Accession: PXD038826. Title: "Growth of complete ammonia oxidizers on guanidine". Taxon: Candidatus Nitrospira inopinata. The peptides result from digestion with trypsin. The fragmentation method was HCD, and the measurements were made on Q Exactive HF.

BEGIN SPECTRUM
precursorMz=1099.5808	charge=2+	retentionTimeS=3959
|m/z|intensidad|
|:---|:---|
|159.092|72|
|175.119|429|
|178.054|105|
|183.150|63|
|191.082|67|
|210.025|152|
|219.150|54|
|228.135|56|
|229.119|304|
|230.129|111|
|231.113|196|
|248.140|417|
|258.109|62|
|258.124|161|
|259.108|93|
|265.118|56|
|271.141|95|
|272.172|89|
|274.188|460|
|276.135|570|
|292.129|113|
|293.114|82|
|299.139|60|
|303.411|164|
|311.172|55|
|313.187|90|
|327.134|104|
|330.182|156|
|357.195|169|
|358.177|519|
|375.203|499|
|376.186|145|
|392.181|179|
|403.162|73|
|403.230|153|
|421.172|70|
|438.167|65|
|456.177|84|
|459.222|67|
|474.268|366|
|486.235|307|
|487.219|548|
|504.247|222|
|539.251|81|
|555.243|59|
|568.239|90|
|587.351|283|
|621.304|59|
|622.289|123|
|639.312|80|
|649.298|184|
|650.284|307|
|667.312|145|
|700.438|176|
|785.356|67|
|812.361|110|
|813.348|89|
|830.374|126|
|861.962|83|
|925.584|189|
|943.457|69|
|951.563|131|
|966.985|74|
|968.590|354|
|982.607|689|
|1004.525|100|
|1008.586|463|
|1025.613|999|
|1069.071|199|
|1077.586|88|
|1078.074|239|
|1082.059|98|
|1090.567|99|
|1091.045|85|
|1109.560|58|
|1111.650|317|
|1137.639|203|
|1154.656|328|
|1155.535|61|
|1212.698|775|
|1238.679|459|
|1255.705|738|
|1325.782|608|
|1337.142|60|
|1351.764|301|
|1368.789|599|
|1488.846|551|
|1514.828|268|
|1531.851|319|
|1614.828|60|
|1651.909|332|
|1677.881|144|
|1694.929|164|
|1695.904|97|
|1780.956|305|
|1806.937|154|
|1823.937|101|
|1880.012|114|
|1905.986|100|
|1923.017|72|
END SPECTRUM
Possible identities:
1. QFVEYYLTEGPK[Carbamyl]LIAEVR (highly likely)
Modifications: carbamylation on K12
Formula: C102H156N24O30
Monoisotopic mass: 2197.1419 Da
Intensity explained: 65%
Backbone bonds with an ion: 15 of 17
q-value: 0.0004
Peaks accounted for: y1 at 175.119, y2 at 274.188, y3 at 403.230, y4 at 474.268, y5 at 587.351, y6 at 700.438, y8 at 968.590, y9 at 1025.613, y10 at 1154.656, y11 at 1255.705, y12 at 1368.789, y13 at 1531.851, y14 at 1694.929, y16 at 1923.017, b2 at 276.135, b3 at 375.203, b4 at 504.247, b5 at 667.312, b6 at 830.374, b7 at 943.457, y8-NH3 at 951.563, y9-NH3 at 1008.586, y10-NH3 at 1137.639, y11-NH3 at 1238.679, y12-NH3 at 1351.764, y13-NH3 at 1514.828, y14-NH3 at 1677.881, y15-NH3 at 1806.937, y16-NH3 at 1905.986, b2-H2O at 258.124, b2-NH3 at 259.108, b3-H2O at 357.195, b3-NH3 at 358.177, b4-H2O at 486.235, b4-NH3 at 487.219, b5-H2O at 649.298, b5-NH3 at 650.284, b6-H2O at 812.361, b6-NH3 at 813.348, b9-H2O at 1155.535, a2 at 248.140, a5 at 639.312, prec-H2O++ at 1090.567, int(VE) at 229.119, int(EY-CO) at 265.118, int(EY) at 293.114, int(YY-CO) at 299.139, int(YY) at 327.134, int(FVE) at 376.186, int(VEY) at 392.181, int(EYY-H2O) at 438.167, int(EYY) at 456.177, int(FVEY) at 539.251, int(VEYY) at 555.243